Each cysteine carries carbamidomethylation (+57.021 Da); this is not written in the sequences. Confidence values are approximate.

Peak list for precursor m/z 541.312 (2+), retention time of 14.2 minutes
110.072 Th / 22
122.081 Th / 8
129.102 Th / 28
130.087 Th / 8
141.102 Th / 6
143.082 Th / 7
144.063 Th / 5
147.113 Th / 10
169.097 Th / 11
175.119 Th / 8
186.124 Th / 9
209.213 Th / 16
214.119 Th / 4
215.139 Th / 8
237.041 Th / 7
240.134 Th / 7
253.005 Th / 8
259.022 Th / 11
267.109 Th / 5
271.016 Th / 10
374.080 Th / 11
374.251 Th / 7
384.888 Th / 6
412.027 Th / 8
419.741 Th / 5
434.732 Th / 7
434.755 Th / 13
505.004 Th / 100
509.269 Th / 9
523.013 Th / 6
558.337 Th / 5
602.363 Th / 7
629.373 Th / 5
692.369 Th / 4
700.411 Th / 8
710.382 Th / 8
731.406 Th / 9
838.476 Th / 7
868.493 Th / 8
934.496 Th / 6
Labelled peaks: y1 +R at 175.119; y5 at 558.337; y6 +A at 629.373; y7 +A at 700.411; y9 +PA at 868.493; y9++ at 434.755; b2 +AA at 143.082; b3 +A at 214.119; a3 at 186.124
Sequence: AAAPAAAASKPR (99%)
Molecular formula: C46H80N16O14
Matched intensity: 15%
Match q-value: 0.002
Specificity: one end was not made by the enzyme
Order not shown by the fragments: P4-A5, A8-P11

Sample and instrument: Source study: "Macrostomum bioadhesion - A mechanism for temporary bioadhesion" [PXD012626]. This one is from Macrostomum lignano. Experimental condition: strain: DV1. The proteins had been digested by trypsin. Spectra from Q Exactive, fragmentation method HCD.